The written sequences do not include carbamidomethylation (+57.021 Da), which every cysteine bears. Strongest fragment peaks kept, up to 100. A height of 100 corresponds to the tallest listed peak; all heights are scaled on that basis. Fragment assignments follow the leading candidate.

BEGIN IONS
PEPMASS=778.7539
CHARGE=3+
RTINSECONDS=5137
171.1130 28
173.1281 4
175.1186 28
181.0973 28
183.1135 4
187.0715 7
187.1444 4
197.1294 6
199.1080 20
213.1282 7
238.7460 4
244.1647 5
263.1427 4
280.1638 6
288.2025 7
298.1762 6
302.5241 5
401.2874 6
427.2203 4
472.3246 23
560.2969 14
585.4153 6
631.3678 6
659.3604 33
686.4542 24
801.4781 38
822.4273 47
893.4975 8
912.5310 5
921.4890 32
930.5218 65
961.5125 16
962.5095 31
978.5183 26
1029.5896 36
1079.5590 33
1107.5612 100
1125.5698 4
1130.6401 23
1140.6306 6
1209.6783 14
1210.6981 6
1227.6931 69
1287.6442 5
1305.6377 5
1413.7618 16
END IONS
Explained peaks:
175.1186 y1
288.2025 y2
401.2874 y3
472.3246 y4
585.4153 y5
686.4542 y6
801.4781 y7
930.5218 y8
1029.5896 y9
1130.6401 y10
1227.6931 y11
1413.7618 y13
560.2969 b4
659.3604 b5
822.4273 b6
921.4890 b7
978.5183 b8
1107.5612 b9
1305.6377 b11
912.5310 y8-18
1209.6783 y11-18
1287.6442 b11-18
631.3678 a5
893.4975 a7
1079.5590 a9
171.1130 int PT-28
181.0973 int PT-18
187.0715 int GE
199.1080 int PT
280.1638 int PTV-18
298.1762 int PTV
427.2203 int EPTV
Top candidate: RFQQVYVGEPTVEDTIAILR - confident
PTMs: none
Monoisotopic mass: 2333.2379 Da
Intensity explained: 88%
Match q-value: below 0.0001

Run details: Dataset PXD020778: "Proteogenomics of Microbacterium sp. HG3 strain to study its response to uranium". Species of origin: Microbacterium sp. Recorded for this sample: strain: HG3. Proteins were proteolysed with trypsin. Instrument | Q Exactive HF.